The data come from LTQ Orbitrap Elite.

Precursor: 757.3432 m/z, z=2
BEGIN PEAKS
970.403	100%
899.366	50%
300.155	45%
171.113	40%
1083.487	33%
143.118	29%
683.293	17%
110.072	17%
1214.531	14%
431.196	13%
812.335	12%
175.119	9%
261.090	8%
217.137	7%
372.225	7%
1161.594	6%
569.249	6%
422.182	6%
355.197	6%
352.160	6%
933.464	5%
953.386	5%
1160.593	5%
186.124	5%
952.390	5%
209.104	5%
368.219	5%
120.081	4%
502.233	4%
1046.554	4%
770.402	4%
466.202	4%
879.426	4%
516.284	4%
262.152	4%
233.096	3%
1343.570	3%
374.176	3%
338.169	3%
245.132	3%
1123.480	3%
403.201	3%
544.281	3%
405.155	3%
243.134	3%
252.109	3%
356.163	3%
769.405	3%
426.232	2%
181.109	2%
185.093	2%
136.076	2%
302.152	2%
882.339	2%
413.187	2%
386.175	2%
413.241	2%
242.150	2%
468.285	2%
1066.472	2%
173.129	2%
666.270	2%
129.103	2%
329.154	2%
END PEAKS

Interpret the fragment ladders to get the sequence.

Precursor m/z = 757.3432, charge = 2+, neutral mass = 1512.672 Da.

The y ladder begins at 19.018 (water plus a proton) and is read from the C-terminus:
y1 175.119: +156.101 = R
y2 262.152: +87.033 = S
y3 422.182: +160.030 = C(+57.02)
y4 569.249: +147.067 = F
y5 683.293: +114.044 = N
y6 812.335: +129.042 = E
y7 899.366: +87.031 = S
y8 970.403: +71.037 = A
y9 1083.487: +113.084 = L/I
y10 1214.531: +131.044 = M
y11 1343.570: +129.039 = E
Between the last y ion and the whole peptide (MH+): 170.11 = tentatively A + V, or G + L/I, order unknown

Reading the b ions from the N-terminus, with a proton (1.007) as the start:
b2 171.113: +170.106 = tentatively A + V, or G + L/I, order unknown
b3 300.155: +129.042 = E
b4 431.196: +131.041 = M
b5 544.281: +113.085 = L/I

Putting the steps together: (170.106 Da)EMLASENFC[Carbamidomethyl]SR. This is not a full sequence. L = Leu or Ile.

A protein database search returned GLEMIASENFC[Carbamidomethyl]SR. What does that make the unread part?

170.106 Da is GL, whose residues add up to 170.106.
The peptide's calculated mass is 1512.670 Da.

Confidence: 0.99
Marked peaks:
| m/z | ion |
|---|---|
| 970.403 | y8 |
| 899.366 | y7 |
| 300.155 | b3 |
| 171.113 | b2 |
| 1083.487 | y9 |
| 143.118 | a2 |
| 683.293 | y5 |
| 1214.531 | y10 |
| 431.196 | b4 |
| 812.335 | y6 |
| 175.119 | y1 |
| 261.090 | internal-EM |
| 217.137 | internal-MI-CO |
| 569.249 | y4 |
| 422.182 | y3 |
| 953.386 | y8-NH3 |
| 952.390 | y8-H2O |
| 120.081 | imm(F) |
| 516.284 | a5 |
| 262.152 | y2 |
| 233.096 | internal-EM-CO |
| 1343.570 | y11 |
| 374.176 | internal-LEM |
| 245.132 | internal-MI |
| 403.201 | a4 |
| 544.281 | b5 |
| 405.155 | y3-NH3 |
| 243.134 | internal-LE |
| 356.163 | internal-LEM-H2O |
| 882.339 | y7-NH3 |
| 413.187 | b4-H2O |
| 666.270 | y5-NH3 |